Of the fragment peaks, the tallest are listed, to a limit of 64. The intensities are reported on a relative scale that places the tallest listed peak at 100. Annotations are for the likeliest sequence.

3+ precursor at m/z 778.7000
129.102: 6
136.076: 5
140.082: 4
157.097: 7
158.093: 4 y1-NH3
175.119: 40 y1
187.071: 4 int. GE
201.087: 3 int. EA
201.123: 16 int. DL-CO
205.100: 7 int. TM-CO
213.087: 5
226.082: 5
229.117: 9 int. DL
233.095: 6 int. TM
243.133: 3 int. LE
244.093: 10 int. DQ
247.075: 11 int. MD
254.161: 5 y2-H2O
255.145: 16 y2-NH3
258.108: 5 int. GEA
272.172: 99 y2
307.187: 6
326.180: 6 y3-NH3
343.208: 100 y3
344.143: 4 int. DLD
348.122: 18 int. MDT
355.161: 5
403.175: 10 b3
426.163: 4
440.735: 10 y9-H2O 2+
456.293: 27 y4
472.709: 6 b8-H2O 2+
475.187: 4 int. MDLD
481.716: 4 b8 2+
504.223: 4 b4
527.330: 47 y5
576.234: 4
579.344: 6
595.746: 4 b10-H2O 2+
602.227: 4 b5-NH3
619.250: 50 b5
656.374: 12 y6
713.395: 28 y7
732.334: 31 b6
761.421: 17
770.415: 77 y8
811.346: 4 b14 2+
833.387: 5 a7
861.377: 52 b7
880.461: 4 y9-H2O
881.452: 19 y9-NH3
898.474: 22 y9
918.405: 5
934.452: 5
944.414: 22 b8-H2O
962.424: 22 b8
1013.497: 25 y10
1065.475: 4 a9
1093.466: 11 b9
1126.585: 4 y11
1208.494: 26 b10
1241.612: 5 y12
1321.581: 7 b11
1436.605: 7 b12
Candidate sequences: {"RMDTDLETMDLDQGGEALAPR": "highly likely"}
Elemental formula: C94H156N28O37S2 | Monoisotopic mass: 2333.0628 Da | Error: +6.6 ppm | Explained intensity: 92% | Backbone bonds with an ion: 18 of 20 | Species: Homo sapiens | Measured neutral mass: 2333.078 Da

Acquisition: The sample was taken from Homo sapiens. Fragmented using HCD.